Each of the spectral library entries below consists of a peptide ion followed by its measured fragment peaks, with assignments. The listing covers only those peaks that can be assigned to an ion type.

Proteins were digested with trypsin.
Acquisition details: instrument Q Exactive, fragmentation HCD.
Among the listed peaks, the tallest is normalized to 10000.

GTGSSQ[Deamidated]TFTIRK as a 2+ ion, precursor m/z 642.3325
-----
120.081: 886 immonium F
129.102: 1950 y1-H2O
130.086: 893 y1-NH3
131.081: 4375 a2
141.065: 2597 b2-H2O
147.112: 2172 y1
159.076: 4882 b2
198.087: 3578 b3-H2O
215.137: 731 internal TI
217.081: 1034 internal SQ[Deamidated]
231.097: 912 internal Q[Deamidated]T
285.119: 1219 b4-H2O
303.128: 958 b4
303.213: 3024 y2
372.150: 1739 b5-H2O
416.298: 1645 y3
482.262: 950 y8-H2O²⁺
491.271: 1812 y8²⁺
501.190: 854 b6-H2O
517.344: 4229 y4
534.784: 1242 y9²⁺
554.287: 1555 y10-H2O²⁺
563.295: 4901 y10²⁺
604.819: 1249 y11-H2O²⁺
613.823: 1795 y11²⁺
633.324: 1673 parent-H2O²⁺
633.826: 2035 parent-H2O²⁺ 13C
664.411: 6519 y5
765.457: 10000 y6
894.504: 5316 y7
981.530: 7467 y8
1068.566: 2120 y9
1125.583: 6118 y10
-----
How sure: firm, 99%